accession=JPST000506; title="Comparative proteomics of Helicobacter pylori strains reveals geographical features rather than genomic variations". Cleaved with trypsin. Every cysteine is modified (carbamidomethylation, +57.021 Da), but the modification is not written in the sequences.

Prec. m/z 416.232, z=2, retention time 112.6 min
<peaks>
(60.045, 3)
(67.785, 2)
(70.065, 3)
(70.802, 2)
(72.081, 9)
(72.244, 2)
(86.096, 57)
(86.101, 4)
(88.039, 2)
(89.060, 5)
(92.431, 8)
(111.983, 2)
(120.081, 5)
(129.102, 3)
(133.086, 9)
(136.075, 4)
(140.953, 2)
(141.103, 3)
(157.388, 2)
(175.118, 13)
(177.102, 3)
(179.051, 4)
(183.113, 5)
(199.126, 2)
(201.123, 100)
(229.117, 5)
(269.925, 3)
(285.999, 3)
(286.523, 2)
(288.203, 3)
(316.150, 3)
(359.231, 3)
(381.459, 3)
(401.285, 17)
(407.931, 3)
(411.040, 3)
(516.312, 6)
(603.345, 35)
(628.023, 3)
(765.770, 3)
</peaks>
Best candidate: DLSDLLR (confidence 70%) or DLSDILR (confidence 25%)
Neutral mass: 830.449 Da
Ions assigned (best match): 60.045: S immonium | 86.096: L/I immonium | 88.039: a1 | 175.118: y1 | 201.123: a2 | 229.117: b2 | 288.203: y2 | 316.150: b3 | 401.285: y3 | 516.312: y4 | 603.345: y5